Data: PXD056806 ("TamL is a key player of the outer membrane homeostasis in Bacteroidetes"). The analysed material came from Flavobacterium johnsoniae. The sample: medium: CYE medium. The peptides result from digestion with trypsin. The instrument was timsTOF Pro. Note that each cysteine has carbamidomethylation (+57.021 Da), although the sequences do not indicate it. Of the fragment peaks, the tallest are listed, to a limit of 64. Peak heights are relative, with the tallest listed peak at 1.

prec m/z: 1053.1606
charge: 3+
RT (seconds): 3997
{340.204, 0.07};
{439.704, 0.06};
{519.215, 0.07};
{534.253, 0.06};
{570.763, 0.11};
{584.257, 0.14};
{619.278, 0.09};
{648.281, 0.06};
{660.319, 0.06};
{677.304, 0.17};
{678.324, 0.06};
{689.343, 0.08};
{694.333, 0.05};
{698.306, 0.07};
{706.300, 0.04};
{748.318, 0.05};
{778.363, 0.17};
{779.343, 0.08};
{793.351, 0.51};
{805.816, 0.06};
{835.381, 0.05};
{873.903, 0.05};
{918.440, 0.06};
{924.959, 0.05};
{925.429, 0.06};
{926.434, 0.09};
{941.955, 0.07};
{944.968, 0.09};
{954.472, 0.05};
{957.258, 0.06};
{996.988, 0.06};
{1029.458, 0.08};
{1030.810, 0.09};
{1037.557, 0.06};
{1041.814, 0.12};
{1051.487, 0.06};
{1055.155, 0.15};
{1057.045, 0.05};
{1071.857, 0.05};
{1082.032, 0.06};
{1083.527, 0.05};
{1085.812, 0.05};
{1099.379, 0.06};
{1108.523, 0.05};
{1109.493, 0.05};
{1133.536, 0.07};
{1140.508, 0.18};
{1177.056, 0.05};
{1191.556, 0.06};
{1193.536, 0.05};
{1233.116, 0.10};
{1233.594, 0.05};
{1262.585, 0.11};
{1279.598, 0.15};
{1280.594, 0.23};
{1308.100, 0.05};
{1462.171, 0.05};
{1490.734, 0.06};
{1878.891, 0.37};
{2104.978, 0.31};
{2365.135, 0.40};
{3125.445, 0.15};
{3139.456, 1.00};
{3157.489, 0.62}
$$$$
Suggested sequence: WAADSYVTTNGLPIQQTGNSQFTGDDTAAK
Match probability: 90%
PTMs: none
Chemical formula: C136H205N37O50
Mass error: -1.1 ppm
Bond coverage: 9 of 29
Precursor neutral mass: 3156.460 Da
Order not shown by the fragments: W1-V7, G11-L12, P13-N19, G24-K30
Peak identities:
m/z 3157.49: p
m/z 793.35: b7
m/z 2365.14: y23
m/z 1878.89: y18
m/z 2104.98: b20
m/z 1280.59: b12 13C
m/z 1140.51: y11
m/z 778.36: y8
m/z 677.30: y7
m/z 1279.60: b12
m/z 1262.59: b12-NH3
m/z 570.76: y11++
m/z 619.28: y12-NH3++
m/z 698.31: y14-NH3++
m/z 1082.03: y21++
m/z 925.43: y9
m/z 1109.49: b10